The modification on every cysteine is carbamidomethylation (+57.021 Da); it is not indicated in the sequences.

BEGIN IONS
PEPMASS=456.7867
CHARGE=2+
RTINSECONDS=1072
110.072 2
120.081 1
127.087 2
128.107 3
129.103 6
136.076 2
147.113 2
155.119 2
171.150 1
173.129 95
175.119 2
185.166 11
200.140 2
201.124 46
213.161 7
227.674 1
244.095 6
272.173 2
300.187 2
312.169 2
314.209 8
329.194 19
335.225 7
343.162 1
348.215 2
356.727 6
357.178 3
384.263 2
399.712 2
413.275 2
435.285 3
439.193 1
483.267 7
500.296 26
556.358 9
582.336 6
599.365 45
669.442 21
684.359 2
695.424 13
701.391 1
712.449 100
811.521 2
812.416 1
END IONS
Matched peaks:
| m/z | ion |
|---|---|
| 175.119 | y1 +R |
| 272.173 | y2 +P |
| 329.194 | y3 +G |
| 500.296 | y4 +K(carb) |
| 599.365 | y5 +V |
| 300.187 | y5^2+ |
| 712.449 | y6 +I |
| 356.727 | y6^2+ |
| 811.521 | y7 +V |
| 201.124 | b2 +TV |
| 314.209 | b3 +I |
| 413.275 | b4 +V |
| 312.169 | y3-NH3 |
| 483.267 | y4-NH3 |
| 582.336 | y5-NH3 |
| 695.424 | y6-NH3 |
| 348.215 | y6-NH3^2+ |
| 173.129 | a2 |
| 185.166 | int. VI-CO |
| 213.161 | int. VI |
| 384.263 | int. IVK(carb) |
Possible identities:
- TVIVK(carb)GPR - highly likely, 90%
Modified residues: carbamylation on K5 | Chemical formula: C40H73N13O11 | Intensity explained: 83% | Cleavages seen: 7 of 7 | Protein's organism: Homo sapiens | Neutral mass: 911.559 Da | Stretches of unproven order: none

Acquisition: Species sampled: Homo sapiens. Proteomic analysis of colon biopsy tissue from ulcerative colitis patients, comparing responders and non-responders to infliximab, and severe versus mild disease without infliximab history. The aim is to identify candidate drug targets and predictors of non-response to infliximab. Sample details: material: colon biopsy tissue; clinical group: severe ulcerative colitis; treatment: none (no infliximab history). Protease used: trypsin. Spectra were recorded on Orbitrap Exploris 480 using HCD fragmentation.